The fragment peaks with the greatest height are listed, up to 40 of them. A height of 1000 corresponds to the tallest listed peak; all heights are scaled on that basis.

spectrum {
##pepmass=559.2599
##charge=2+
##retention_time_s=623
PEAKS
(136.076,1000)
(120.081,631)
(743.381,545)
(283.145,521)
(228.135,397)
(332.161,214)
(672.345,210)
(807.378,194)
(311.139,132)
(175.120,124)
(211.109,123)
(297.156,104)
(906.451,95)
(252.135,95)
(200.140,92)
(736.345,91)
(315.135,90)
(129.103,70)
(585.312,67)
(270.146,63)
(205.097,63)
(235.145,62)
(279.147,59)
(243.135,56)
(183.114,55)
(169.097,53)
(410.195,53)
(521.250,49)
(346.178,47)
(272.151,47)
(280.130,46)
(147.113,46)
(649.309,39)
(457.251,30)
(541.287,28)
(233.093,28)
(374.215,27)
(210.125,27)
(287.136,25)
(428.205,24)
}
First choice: FYASQM[Oxidation]AQR
Conf.: 90%
Modified residues: oxidation on M6; Chemical formula: C48H72N14O15S; Theoretical neutral mass: 1116.5022 Da; Matched intensity: 64%; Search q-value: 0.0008; Protein: Insulin-like growth factor 2 mRNA-binding protein 1 (IGF2BP1, Q9NZI8); Specificity: one end was not made by the enzyme
Marked peaks:
120.08 → immonium F
136.08 → immonium Y
175.12 → y1
283.15 → a2
287.14 → internal ASQ
311.14 → b2
374.22 → y3
457.25 → y4-CH4SO
521.25 → y4
585.31 → y5-CH4SO
649.31 → y5
672.35 → y6-CH4SO
736.35 → y6
743.38 → y7-CH4SO
807.38 → y7

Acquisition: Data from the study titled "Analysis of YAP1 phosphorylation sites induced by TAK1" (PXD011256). Organism: Homo sapiens. Sample details: strain: HEK293T; material: cells; genotype: Flag-YAP with HA-TAK1 kinase-dead overexpression; extract: anti-Flag immunoprecipitate (YAP). For digestion, trypsin was used. Setup: LTQ Orbitrap Elite, HCD.